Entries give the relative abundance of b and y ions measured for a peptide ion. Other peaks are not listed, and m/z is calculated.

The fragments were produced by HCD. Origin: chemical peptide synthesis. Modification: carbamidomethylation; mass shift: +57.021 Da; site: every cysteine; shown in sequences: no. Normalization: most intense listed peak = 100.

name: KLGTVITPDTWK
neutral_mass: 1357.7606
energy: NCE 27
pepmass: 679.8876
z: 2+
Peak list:
147.113 : 46 [y1]
242.186 : 37 [b2]
299.208 : 10 [b3]
333.192 : 31 [y2]
400.255 : 13 [b4]
434.240 : 66 [y3]
499.324 : 31 [b5]
513.795 : 4 [b10++]
549.267 : 5 [y4]
606.835 : 6 [b11++]
612.408 : 33 [b6]
615.840 : 2 [y11++]
646.320 : 77 [y5]
713.456 : 32 [b7]
747.367 : 57 [y6]
860.451 : 69 [y7]
925.535 : 36 [b9]
959.520 : 33 [y8]
1026.583 : 25 [b10]
1060.567 : 14 [y9]
1117.589 : 100 [y10]
1212.662 : 22 [b11]
1230.673 : 51 [y11]

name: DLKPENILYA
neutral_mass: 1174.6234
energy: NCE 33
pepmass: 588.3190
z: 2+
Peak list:
229.118 : 6 [b2]
253.118 : 100 [y2]
349.179 : 8 [b6++]
357.213 : 3 [b3]
366.202 : 2 [y3]
405.721 : 4 [b7++]
462.263 : 1 [b8++]
583.309 : 4 [b5]
697.352 : 43 [b6]
810.436 : 57 [b7]
923.520 : 26 [b8]
947.520 : 2 [y8]
1086.583 : 1 [b9]

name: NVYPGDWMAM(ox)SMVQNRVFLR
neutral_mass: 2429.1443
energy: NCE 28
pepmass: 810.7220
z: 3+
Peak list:
175.119 : 2 [y1]
214.119 : 33 [b2]
377.182 : 21 [b3]
734.382 : 5 [y12++]
799.902 : 5 [y13++]
892.941 : 11 [y14++]
950.455 : 3 [y15++]
978.966 : 11 [y16++]
1027.492 : 100 [y17++]
1109.024 : 31 [y18++]

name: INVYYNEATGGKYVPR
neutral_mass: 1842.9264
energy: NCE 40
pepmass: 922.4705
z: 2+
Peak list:
175.119 : 17 [y1]
228.134 : 100 [b2]
272.172 : 29 [y2]
327.203 : 25 [b3]
371.240 : 7 [y3]
490.266 : 1 [b4]
534.303 : 9 [y4]
662.398 : 2 [y5]
719.420 : 6 [y6]
776.441 : 14 [y7]
877.489 : 16 [y8]
948.526 : 24 [y9]
1077.569 : 11 [y10]
1191.612 : 23 [y11]
1354.675 : 21 [y12]
1517.738 : 11 [y13]
1616.807 : 2 [y14]